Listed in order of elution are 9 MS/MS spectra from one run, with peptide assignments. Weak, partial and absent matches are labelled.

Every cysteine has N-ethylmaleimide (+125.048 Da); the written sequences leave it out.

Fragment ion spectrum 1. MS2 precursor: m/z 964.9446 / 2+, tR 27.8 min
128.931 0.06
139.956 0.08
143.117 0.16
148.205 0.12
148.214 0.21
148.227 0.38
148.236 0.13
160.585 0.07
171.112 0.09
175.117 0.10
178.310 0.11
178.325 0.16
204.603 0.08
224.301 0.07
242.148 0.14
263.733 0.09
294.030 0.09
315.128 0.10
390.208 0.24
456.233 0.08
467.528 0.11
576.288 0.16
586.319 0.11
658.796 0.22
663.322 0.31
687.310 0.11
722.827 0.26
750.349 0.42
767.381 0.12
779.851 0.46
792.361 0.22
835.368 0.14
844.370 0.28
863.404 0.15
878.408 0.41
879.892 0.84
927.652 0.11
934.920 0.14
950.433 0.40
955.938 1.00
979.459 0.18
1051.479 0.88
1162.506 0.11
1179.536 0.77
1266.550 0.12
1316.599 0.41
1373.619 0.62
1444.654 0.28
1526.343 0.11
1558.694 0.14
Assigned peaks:
mz,ion
175.117,y1 +R
390.208,y4 +GTG
576.288,y5 +W
663.322,y6 +S
792.361,y7 +E
863.404,y8 +A
950.433,y9 +S
1051.479,y10 +T
1179.536,y11 +Q
1316.599,y12 +H
658.796,y12 2+
1373.619,y13 +G
687.310,y13 2+
1444.654,y14 +A
722.827,y14 2+
1558.694,y15 +N
779.851,y15 2+
844.370,y16 2+ +E
879.892,y17 2+ +A
171.112,b2 +AV
242.148,b3 +A
750.349,b8
878.408,b9 +Q
979.459,b10 +T
1266.550,b13 +SAE
1162.506,y11-NH3
835.368,y16-H2O 2+
143.117,a2
955.938,parent-H2O 2+
315.128,int AEN
Suggested sequence: AVAENAGHQTSAESWGTGR
Est. probability: 0.99
Alternative assignments: n/a
Monoisotopic mass: 1927.8773 Da; Precursor mass error: -1.4 ppm; Matched intensity: 80%

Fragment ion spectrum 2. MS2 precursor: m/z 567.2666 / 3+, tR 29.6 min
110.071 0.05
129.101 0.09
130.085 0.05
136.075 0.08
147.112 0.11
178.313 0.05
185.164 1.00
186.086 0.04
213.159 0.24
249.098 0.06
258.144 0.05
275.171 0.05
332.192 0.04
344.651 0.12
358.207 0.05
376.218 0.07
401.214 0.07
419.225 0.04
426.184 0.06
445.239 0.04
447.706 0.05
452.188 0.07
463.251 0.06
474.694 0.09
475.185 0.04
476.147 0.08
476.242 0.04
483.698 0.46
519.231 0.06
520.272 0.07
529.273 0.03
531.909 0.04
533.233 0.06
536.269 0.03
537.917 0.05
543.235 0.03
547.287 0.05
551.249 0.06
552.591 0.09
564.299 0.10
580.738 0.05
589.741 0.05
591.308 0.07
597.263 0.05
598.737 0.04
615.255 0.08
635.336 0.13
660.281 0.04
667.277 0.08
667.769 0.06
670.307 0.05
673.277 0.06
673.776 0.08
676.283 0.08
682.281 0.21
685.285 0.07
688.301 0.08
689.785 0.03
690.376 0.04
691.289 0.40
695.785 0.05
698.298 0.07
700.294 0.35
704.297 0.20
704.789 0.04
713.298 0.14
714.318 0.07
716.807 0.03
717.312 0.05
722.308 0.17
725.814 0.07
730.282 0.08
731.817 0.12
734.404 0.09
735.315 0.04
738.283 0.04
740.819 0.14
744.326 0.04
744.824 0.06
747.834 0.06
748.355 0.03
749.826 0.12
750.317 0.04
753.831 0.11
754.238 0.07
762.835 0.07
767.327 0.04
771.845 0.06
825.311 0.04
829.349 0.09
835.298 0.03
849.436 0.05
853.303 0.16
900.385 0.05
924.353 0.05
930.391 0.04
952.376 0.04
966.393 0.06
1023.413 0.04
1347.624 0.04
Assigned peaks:
mz,ion
147.112,y1 +K
275.171,y2 +Q
376.218,y3 +T
463.251,y4 +S
564.299,y5 +T
635.336,y6 +A
734.404,y7 +V
849.436,y8 +D
744.326,y13 2+
213.159,b2 +IV
688.301,b6
344.651,b6 2+
426.184,b7 2+ +Y
966.393,b8 +D
483.698,b8 2+
533.233,b9 2+ +V
129.101,y1-H2O
130.085,y1-NH3
258.144,y2-NH3
358.207,y3-H2O
445.239,y4-H2O
735.315,y13-H2O 2+
474.694,b8-H2O 2+
475.185,b8-NH3 2+
185.164,a2
186.086,int GQ
476.147,int GQE[+23.9581]H
110.071,immonium H
136.075,immonium Y
744.824,y13 2+ isotope
Suggested sequence: IVGQEHYDVATSTQK, carrying an aluminium ion in place of three protons (+23.958 Da) at an undetermined site
Est. probability: 0.90
Alternative assignments: n/a

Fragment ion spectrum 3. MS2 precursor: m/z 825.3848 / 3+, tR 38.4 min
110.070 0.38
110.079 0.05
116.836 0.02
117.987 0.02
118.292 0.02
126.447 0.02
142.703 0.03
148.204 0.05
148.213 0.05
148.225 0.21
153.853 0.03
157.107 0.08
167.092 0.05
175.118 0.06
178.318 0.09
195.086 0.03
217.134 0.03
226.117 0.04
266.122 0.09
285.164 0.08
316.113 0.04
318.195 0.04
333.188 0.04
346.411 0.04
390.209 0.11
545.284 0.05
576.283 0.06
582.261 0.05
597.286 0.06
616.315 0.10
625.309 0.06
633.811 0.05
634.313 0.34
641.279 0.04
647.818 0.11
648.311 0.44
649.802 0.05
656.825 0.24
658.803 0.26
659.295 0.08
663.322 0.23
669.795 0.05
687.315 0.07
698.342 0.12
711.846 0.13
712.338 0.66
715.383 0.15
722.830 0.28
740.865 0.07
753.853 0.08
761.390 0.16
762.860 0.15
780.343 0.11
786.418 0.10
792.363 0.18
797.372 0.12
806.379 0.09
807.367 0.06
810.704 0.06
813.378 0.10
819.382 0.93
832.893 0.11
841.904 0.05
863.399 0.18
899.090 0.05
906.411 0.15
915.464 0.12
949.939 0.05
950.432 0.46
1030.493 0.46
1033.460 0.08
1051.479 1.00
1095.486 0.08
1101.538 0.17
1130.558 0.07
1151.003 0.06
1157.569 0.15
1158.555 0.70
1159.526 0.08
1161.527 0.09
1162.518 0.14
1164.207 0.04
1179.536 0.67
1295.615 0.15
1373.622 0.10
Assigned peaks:
mz,ion
175.118,y1 +R
333.188,y3 +TG
390.209,y4 +G
576.283,y5 +W
663.322,y6 +S
792.363,y7 +E
863.399,y8 +A
950.432,y9 +S
1051.479,y10 +T
1179.536,y11 +Q
658.803,y12 2+ +H
1373.622,y13 +G
687.315,y13 2+
722.830,y14 2+ +A
780.343,y15 2+ +N[+0.9840]
1095.486,y21 2+
1159.526,y22 2+ +Q
285.164,b2 +RQ
545.284,b4 +PY
616.315,b5 +A
715.383,b6 +V
786.418,b7 +A
915.464,b8 +E
1030.493,b9 +N[+0.9840]
1101.538,b10 +A
1158.555,b11 +G
1295.615,b12 +H
648.311,b12 2+
712.338,b13 2+ +Q
762.860,b14 2+ +T
806.379,b15 2+ +S
841.904,b16 2+ +A
906.411,b17 2+ +E
949.939,b18 2+ +S
157.107,y1-H2O
1033.460,y10-H2O
1161.527,y11-H2O
1162.518,y11-NH3
649.802,y12-H2O 2+
1151.003,y22-NH3 2+
753.853,b14-H2O 2+
797.372,b15-H2O 2+
832.893,b16-H2O 2+
1130.558,a11
819.382,parent-H2O 3+
167.092,int GH-CO
195.086,int GH
226.117,int QP
266.122,int HQ
316.113,int AEN[+0.9840]
110.070,immonium H
Suggested sequence: RQPYAVAEN[+0.9840]AGHQTSAESWGTGR
Est. probability: 0.99
Alternative assignments: n/a
Monoisotopic mass: 2473.1371 Da; Precursor mass error: -1.8 ppm; Matched intensity: 79%

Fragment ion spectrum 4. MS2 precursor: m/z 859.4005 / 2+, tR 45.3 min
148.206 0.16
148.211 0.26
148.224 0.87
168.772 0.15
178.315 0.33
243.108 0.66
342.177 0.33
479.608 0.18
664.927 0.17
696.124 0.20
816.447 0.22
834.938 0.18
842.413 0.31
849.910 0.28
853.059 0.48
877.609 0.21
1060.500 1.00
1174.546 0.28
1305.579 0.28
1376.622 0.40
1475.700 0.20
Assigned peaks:
mz,ion
1060.500,y9
1174.546,y10 +N
1305.579,y11 +M
1376.622,y12 +A
1475.700,y13 +V
243.108,b2 +NQ
342.177,b3 +V
Suggested sequence: NQVAMNP[+15.9949]H[+15.9949]NTVFDAK
Est. probability: 0.40
Alternative assignments: other [0.60]

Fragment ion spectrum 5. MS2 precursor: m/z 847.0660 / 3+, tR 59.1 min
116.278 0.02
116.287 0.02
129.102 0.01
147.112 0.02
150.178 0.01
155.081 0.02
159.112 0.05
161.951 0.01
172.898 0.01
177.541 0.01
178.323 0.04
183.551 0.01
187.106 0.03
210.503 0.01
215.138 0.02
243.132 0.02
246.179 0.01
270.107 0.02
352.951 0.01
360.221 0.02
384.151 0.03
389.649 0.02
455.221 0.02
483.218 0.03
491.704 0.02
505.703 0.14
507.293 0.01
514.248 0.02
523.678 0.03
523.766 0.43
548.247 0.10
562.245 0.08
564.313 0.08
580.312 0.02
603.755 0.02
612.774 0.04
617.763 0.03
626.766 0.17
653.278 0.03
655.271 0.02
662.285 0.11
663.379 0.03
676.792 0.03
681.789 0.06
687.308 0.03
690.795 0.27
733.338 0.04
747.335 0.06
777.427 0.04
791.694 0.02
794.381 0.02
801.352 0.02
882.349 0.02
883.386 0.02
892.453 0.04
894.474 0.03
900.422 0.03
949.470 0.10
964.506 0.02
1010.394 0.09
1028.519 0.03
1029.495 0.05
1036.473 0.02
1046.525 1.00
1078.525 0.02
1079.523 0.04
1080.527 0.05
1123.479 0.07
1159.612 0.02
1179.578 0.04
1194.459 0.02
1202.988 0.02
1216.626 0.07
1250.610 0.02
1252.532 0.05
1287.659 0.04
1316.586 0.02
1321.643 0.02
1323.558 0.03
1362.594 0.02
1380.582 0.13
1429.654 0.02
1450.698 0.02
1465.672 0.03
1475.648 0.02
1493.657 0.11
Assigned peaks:
mz,ion
147.112,y1 +K
246.179,y2 +V
360.221,y3 +N
507.293,y4 +F
564.313,y5 +G
663.379,y6 +V
777.427,y7 +N
892.453,y8 +D
949.470,y9 +G
1046.525,y10 +P
523.766,y10 2+
1159.612,y11 +L
580.312,y11 2+
1216.626,y12 +G
1287.659,y13 +A
187.106,b2 +SV
882.349,b7
1010.394,b8 +Q
505.703,b8 2+
1123.479,b9 +L
562.245,b9 2+
1252.532,b10 +E
626.766,b10 2+
1323.558,b11 +A
662.285,b11 2+
1380.582,b12 +G
690.795,b12 2+
1493.657,b13 +L
747.335,b13 2+
129.102,y1-H2O
1028.519,y10-H2O
1029.495,y10-NH3
617.763,b10-H2O 2+
653.278,b11-H2O 2+
1362.594,b12-H2O
681.789,b12-H2O 2+
1475.648,b13-H2O
159.112,a2
1465.672,a13
155.081,int PG
215.138,int LE-CO
243.132,int LE
270.107,int PGD
384.151,int PGDN
483.218,int PGDNV
Suggested sequence: SVEM[+31.9898]HHEQLEAGLPGDNVGFNVK
Est. probability: 0.85
Alternative assignments: other [0.15]
Monoisotopic mass: 2538.1809 Da; Precursor mass error: -1.9 ppm; Matched intensity: 79%

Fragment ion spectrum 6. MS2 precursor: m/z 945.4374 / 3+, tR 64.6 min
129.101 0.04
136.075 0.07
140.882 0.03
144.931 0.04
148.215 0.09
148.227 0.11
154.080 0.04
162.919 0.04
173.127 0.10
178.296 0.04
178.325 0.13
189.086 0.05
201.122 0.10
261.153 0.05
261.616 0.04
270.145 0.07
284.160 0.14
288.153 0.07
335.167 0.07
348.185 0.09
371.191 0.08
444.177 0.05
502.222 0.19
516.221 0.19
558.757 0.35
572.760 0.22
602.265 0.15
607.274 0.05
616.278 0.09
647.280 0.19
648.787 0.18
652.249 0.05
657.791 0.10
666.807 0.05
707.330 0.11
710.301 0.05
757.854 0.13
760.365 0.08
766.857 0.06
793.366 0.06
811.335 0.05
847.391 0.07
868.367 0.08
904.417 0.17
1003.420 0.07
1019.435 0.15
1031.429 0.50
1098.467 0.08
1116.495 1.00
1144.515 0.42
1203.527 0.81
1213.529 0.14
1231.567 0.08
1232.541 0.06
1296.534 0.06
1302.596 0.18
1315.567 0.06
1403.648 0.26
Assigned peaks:
mz,ion
261.153,y3 +GGK
348.185,y4 +S
647.280,y6 +CA
760.365,y7 +L
847.391,y8 +S
904.417,y9 +G
1019.435,y10 +D
1116.495,y11 +P
558.757,y11 2+
1203.527,y12 +S
602.265,y12 2+
1302.596,y13 +V
1403.648,y14 +T
710.301,b6
811.335,b7 +T
868.367,b8 +G
1031.429,b9 +Y
516.221,b9 2+
1144.515,b10 +I
572.760,b10 2+
616.278,b11 2+ +S
666.807,b12 2+ +T
766.857,b14 2+ +VT
129.101,y1-H2O
1098.467,y11-H2O
793.366,y16-H2O 2+
1213.529,b11-H2O
607.274,b11-H2O 2+
1315.567,b12-NH3
657.791,b12-H2O 2+
707.330,b13-H2O 2+
757.854,b14-H2O 2+
173.127,int IS-CO
189.086,int ST
201.122,int IS
270.145,int STV-H2O
284.160,int VSP
288.153,int STV
136.075,immonium Y
Suggested sequence: TNHFGH[+15.9949]TGYISTVTVSPDGSLCASGGK
Est. probability: 0.45
Alternative assignments: TNH[+15.9949]FGHTGYISTVTVSPDGSLCASGGK [0.30]; other [0.25]

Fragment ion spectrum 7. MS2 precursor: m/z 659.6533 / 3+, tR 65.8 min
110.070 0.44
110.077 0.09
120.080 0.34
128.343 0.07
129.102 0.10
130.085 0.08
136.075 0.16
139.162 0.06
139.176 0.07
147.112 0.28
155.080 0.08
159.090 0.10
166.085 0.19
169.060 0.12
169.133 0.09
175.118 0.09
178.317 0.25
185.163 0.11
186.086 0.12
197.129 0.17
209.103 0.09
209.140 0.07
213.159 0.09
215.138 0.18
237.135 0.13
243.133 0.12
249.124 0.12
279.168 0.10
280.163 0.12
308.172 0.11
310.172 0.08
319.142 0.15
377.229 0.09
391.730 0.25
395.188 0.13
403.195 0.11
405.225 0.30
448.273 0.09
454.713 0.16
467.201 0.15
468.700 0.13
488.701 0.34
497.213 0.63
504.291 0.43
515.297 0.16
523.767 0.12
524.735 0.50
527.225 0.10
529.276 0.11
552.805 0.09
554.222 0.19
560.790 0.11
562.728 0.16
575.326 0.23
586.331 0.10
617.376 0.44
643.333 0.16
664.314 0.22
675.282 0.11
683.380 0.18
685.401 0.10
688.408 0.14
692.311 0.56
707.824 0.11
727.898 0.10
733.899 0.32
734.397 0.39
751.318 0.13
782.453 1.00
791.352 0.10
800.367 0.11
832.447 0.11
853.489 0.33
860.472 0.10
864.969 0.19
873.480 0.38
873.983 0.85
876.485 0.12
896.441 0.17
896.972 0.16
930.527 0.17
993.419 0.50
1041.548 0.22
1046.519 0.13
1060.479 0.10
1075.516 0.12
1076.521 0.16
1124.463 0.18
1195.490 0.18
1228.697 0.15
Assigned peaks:
mz,ion
166.085,y1 +F
279.168,y2 +L
515.297,y4 +HV
586.331,y5 +A
685.401,y6 +V
782.453,y7 +P
391.730,y7 2+
853.489,y8 +A
1041.548,y10 +GM
643.333,y12 2+ +PM[+15.9949]
896.441,y18 2+
186.086,b2 +AN
467.201,b5 +SGH
692.311,b8 +PGA
395.188,b9 2+ +P
468.700,b10 2+ +M[+15.9949]
993.419,b11 +G
497.213,b11 2+
1124.463,b12 +M
562.728,b12 2+
1195.490,b13 +A
800.367,b17 2+
169.060,b2-NH3
675.282,b8-NH3
488.701,b11-NH3 2+
554.222,b12-NH3 2+
791.352,b17-H2O 2+
664.314,a8
155.080,int PG
169.133,int PV-CO
185.163,int VL-CO
197.129,int PV
209.103,int AH
209.140,int HV-CO
213.159,int VL
237.135,int HV
308.172,int VAH
405.225,int PVAH
504.291,int PVAHV
527.225,int PGAPM[+15.9949]G
617.376,int PVAHVL
110.070,immonium H
120.080,immonium F
Suggested sequence: ANSGHPGAPM[+15.9949]GMAPVAHVLF
Est. probability: 0.95
Alternative assignments: n/a
Monoisotopic mass: 1975.9397 Da; Precursor mass error: -0.8 ppm; Matched intensity: 55%

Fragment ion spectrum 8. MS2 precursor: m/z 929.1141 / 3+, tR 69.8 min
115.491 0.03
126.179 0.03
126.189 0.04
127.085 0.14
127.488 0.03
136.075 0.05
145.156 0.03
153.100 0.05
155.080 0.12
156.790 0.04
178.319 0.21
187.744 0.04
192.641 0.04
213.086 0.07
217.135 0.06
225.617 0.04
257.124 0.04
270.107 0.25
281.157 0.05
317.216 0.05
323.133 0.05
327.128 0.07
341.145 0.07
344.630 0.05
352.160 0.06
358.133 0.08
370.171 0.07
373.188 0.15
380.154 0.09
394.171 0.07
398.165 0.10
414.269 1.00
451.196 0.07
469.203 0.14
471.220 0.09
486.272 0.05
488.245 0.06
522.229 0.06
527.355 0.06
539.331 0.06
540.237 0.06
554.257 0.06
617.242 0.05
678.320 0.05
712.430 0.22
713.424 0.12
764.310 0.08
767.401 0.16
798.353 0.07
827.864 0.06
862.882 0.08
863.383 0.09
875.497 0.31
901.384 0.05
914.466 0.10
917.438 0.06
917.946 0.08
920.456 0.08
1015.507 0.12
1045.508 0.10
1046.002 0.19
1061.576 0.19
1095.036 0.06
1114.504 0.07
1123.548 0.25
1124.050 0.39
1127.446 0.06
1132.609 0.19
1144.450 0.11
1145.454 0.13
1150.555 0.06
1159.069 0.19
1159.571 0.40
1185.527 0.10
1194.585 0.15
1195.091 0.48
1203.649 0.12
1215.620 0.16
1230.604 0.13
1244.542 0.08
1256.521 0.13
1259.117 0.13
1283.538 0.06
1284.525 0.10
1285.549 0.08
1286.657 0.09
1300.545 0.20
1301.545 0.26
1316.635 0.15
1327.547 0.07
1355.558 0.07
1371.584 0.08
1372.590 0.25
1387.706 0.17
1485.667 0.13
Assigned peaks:
mz,ion
317.216,y3 +GLK
414.269,y4 +P
527.355,y5 +I
712.430,y7 +GQ
875.497,y8 +Y
1061.576,y9 +W
1132.609,y10 +A
1203.649,y11 +A
917.438,y16 2+
1045.508,y19 2+ +GAQ
1095.036,y20 2+ +V
1123.548,y21 2+ +G
1159.069,y22 2+ +A
1194.585,y23 2+ +A
155.080,b2 +GP
270.107,b3 +N[+0.9840]
327.128,b4 +G
398.165,b5 +A
469.203,b6 +A
540.237,b7 +A
862.882,b19 2+
1150.555,y22-NH3 2+
380.154,b5-H2O
451.196,b6-H2O
522.229,b7-H2O
678.320,b9-H2O
127.085,a2
370.171,a5
257.124,int GAQ
341.145,int PN[+0.9840]GA
136.075,immonium Y
863.383,b19 2+ isotope
917.946,y16 2+ isotope
1046.002,y19 2+ isotope
1124.050,y21 2+ isotope
1159.571,y22 2+ isotope
Suggested sequence: GPN[+0.9840]GAAAGVGAQHSQDYAAWYGQIPGLK
Est. probability: 0.98
Alternative assignments: n/a
Monoisotopic mass: 2784.3256 Da; Precursor mass error: -1.8 ppm; Matched intensity: 50%

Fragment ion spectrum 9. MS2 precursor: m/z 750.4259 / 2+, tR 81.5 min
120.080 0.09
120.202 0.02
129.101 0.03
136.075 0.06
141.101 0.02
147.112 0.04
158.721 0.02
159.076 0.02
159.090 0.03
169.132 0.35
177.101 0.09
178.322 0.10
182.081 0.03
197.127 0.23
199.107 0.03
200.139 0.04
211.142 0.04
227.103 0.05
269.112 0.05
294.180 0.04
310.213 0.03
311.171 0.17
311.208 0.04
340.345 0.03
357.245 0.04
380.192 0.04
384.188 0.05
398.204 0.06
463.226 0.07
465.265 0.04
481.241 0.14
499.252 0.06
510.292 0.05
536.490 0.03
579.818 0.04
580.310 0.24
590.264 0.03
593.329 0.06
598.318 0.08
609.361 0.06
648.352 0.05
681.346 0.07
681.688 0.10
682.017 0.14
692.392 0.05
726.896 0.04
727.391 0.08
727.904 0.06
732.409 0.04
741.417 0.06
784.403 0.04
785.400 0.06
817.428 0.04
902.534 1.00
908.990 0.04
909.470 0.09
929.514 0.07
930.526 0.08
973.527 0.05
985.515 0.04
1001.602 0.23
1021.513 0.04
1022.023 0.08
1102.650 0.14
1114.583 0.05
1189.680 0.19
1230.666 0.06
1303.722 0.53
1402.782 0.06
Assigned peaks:
mz,ion
147.112,y1 +K
294.180,y2 +F
593.329,y5 +AEV
692.392,y6 +V
902.534,y8 +PI
1001.602,y9 +V
1102.650,y10 +T
1189.680,y11 +S
1303.722,y12 +N
1402.782,y13 +V
197.127,b2 +PV
311.171,b3 +N
398.204,b4 +S
499.252,b5 +T
598.318,b6 +V
129.101,y1-H2O
380.192,b4-H2O
481.241,b5-H2O
580.310,b6-H2O
169.132,a2
741.417,parent-H2O 2+
211.142,int PI
310.213,int VPI
510.292,int PIVAE
609.361,int PIVAEV
120.080,immonium F
Suggested sequence: PVNSTVPIVAEVFK
Est. probability: 0.99
Alternative assignments: n/a
Monoisotopic mass: 1498.8395 Da; Precursor mass error: -1.5 ppm; Matched intensity: 65%

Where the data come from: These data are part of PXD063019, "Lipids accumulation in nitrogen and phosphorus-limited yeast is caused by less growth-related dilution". Organisms in this study: Yarrowia lipolytica and Rhodotorula toruloides. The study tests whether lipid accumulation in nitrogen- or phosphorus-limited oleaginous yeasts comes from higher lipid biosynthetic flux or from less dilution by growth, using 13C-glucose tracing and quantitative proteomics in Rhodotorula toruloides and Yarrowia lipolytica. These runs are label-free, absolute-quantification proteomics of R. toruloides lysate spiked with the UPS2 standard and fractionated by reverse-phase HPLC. The digesting enzyme was trypsin. MS2 fragmentation method: HCD.